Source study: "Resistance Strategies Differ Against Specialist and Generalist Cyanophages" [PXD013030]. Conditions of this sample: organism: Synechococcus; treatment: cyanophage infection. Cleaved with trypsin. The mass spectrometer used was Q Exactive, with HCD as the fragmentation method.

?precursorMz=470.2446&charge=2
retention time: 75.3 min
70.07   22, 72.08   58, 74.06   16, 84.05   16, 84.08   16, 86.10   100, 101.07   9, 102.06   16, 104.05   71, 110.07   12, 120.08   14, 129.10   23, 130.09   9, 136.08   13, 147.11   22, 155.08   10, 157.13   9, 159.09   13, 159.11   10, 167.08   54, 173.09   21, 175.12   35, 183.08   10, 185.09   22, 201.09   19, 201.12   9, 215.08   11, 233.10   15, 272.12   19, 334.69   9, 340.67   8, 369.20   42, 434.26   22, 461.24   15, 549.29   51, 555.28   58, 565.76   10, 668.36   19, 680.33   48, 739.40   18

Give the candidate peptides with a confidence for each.
1) EAALWGHR (99%)

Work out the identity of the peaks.
84.05  immonium E-H2O
86.10  immonium L/I
102.06  a1
110.07  immonium H
159.09  immonium W
173.09  a2
175.12  y1
183.08  b2-H2O
201.09  b2
272.12  b3
334.69  y5++
369.20  y3
461.24  precursor-H2O++
555.28  y4
668.36  y5
739.40  y6

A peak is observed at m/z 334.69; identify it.
The m/z 334.69 peak is y5++, meaning the last 5 residues (LWGHR), charge 2+.

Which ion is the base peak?
m/z 86.10 is due to immonium L/I, that is, the immonium ion of leucine or isoleucine.